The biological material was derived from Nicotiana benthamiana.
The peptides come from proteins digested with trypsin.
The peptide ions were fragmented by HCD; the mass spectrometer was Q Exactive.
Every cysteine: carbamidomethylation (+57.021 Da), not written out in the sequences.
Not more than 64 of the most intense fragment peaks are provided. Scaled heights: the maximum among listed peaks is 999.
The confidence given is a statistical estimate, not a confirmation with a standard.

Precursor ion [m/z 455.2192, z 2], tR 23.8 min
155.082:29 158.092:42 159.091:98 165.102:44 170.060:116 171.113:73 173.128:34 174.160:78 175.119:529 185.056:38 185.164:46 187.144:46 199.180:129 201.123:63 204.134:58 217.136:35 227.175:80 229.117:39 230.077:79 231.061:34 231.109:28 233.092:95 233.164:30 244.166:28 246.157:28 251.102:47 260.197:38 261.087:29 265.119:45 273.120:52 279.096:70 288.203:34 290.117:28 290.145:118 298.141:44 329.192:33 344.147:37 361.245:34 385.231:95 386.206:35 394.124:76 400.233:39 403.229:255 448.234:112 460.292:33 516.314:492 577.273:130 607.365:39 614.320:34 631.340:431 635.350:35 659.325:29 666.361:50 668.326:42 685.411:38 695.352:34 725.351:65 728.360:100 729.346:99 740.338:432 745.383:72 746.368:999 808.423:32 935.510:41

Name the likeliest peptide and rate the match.
YDDIVER
Confidence in the match: high, 99%

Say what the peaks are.
746.37 → y6
175.12 → y1
516.31 → y4
631.34 → y5
403.23 → y3
728.36 → y6-H2O
729.35 → y6-NH3
394.12 → b3
279.10 → b2
201.12 → internal DI-CO
251.10 → a2
158.09 → y1-NH3
229.12 → internal DI
344.15 → internal DDI
386.21 → y3-NH3
614.32 → y5-NH3
231.06 → internal DD
261.09 → b2-H2O

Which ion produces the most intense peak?
m/z 746.368 = y6; the last 6 residues (DDIVER), charge 1+.